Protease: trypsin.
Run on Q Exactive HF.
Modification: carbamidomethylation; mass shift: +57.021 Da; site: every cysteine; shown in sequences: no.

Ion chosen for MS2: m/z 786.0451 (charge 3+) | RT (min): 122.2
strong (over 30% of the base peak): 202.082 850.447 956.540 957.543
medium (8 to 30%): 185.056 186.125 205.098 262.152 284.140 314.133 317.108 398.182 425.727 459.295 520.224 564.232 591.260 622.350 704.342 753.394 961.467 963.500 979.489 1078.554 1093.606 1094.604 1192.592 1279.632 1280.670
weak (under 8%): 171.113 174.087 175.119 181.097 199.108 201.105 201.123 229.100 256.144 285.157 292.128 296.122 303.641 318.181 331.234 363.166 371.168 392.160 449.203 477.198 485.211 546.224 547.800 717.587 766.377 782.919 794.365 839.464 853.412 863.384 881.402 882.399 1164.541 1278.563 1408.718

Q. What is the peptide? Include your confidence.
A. FGLPTDYSPWNVEPMYQALK
Conf.: very strong, 99%
Other candidates: -

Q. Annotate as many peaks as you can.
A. 205.098: b2; 296.122: int(PTD-H2O); 314.133: int(PTD); 318.181: b3; 331.234: y3; 363.166: int(YQA); 371.168: int(SPW); 392.160: int(PMY); 398.182: int(PWN); 425.727: y7++; 459.295: y4; 477.198: int(PTDY); 485.211: int(SPWN); 520.224: int(PMYQ); 564.232: int(PTDYS); 591.260: int(PMYQA); 622.350: y5; 704.342: int(PMYQAL); 753.394: y6; 766.377: a7; 794.365: b7; 850.447: y7; 853.412: a8; 863.384: b8-H2O; 881.402: b8; 882.399: b8 M+1; 961.467: y8-H2O; 979.489: y8; 1078.554: y9; 1164.541: b10; 1192.592: y10; 1278.563: b11

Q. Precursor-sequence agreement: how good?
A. Error in ppm: -4.7 (calculated m/z 786.0488).

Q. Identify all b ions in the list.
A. b2, b3, b7, b8, b10 and b11.